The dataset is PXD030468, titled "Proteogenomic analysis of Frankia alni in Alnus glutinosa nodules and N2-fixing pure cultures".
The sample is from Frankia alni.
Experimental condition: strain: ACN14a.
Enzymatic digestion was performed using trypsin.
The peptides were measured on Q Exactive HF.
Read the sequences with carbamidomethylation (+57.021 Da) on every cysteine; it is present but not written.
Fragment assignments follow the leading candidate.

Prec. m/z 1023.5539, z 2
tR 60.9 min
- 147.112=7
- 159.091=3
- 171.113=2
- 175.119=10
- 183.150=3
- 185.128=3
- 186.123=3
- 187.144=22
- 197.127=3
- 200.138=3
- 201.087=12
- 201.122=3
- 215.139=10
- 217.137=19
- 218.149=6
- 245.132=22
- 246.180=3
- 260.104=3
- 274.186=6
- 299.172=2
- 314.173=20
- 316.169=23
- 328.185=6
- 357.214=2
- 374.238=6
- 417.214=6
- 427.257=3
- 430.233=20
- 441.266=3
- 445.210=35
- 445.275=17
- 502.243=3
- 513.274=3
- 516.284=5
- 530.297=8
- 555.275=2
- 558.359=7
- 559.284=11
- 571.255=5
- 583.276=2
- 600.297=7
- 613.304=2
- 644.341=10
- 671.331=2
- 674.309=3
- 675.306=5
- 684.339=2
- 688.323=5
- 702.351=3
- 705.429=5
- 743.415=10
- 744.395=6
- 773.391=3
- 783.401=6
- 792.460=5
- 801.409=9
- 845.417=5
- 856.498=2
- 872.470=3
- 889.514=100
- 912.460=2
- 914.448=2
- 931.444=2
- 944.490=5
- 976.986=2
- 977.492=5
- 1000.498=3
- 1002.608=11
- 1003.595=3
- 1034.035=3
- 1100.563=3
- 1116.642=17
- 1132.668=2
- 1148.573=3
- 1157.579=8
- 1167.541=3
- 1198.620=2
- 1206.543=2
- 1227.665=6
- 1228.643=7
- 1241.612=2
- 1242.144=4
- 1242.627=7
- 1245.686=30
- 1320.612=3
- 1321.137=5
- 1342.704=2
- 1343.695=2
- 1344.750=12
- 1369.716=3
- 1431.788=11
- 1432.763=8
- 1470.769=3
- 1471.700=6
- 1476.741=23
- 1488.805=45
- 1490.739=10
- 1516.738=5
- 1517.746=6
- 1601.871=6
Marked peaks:
147.112	y1+
246.180	y2+
374.238	y3+
445.275	y4+
558.359	y5+
705.429	y6+
792.460	y7+
889.514	y8+
1002.608	y9+
1116.642	y10+
1245.686	y11+
1344.750	y12+
1431.788	y13+
1488.805	y14+
1601.871	y15+
245.132	b2+
316.169	b3+
445.210	b4+
702.351	b7+
801.409	b8+
1157.579	b11+
357.214	y3-NH3+
1227.665	y11-H2O+
1228.643	y11-NH3+
1470.769	y14-H2O+
684.339	b7-H2O+
783.401	b8-H2O+
912.460	b9-H2O+
1471.700	b14-NH3+
217.137	a2+
417.214	a4+
171.113	int. IG
185.128	int. LA
201.087	int. AE
299.172	int. AQV
314.173	int. LAE
427.257	int. LAEI
516.284	int. PSFIA
644.341	int. PSFIAQ
Putative peptide: MLAEIGSVENIPSFIAQVK
Confidence: very high, 99%
Not ruled out: none
Modifications: none
Molecular formula: C92H152N22O28S
Mass error: +3.2 ppm
Backbone bonds with an ion: 17 of 18
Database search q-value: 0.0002
From protein: Citrate synthase (gltA, Q0RUE9)
Residues: 280-298
Species: Frankia alni
Precursor neutral mass: 2045.093 Da
Residues whose order the peaks leave open: M1-L2